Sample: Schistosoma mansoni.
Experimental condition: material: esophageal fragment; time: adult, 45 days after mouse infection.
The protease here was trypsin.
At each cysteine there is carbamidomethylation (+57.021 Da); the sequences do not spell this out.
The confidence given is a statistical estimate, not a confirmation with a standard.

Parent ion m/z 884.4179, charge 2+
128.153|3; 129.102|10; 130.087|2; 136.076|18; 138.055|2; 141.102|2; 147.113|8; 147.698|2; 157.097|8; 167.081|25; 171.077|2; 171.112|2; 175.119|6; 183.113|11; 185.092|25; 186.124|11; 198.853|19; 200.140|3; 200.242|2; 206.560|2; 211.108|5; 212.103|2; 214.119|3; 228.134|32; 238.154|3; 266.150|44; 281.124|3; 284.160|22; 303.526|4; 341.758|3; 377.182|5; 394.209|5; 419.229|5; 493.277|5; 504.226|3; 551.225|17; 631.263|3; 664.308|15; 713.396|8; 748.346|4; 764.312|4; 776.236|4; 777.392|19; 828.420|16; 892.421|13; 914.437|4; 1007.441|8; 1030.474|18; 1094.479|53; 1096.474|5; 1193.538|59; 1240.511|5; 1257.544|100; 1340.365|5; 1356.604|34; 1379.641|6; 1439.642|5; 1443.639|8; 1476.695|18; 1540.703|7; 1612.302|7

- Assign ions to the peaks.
  y4: 551.225
y5: 664.308
y6: 777.392
y7: 892.421
y8: 1007.441
y8^2+: 504.226
y9: 1094.479
y10: 1257.544
y11: 1356.604
y12: 1443.639
y13: 1540.703
b2: 228.134
y6-CH4SO: 713.396
y7-CH4SO: 828.420
y9-CH4SO: 1030.474
y10-CH4SO: 1193.538
y10-NH3: 1240.511
y12-CH4SO: 1379.641
y13-CH4SO: 1476.695
b2-NH3: 211.108
b4-H2O: 394.209
b5-H2O: 493.277
a2: 200.140
PS-CO internal: 157.097
PS-H2O internal: 167.081
PS internal: 185.092
NP internal: 212.103
PSV-H2O internal: 266.150
PSV internal: 284.160
imm. Y: 136.076

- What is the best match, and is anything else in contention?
  LNPSVYSDDIINRDM[Oxidation]
How sure: secure, 99%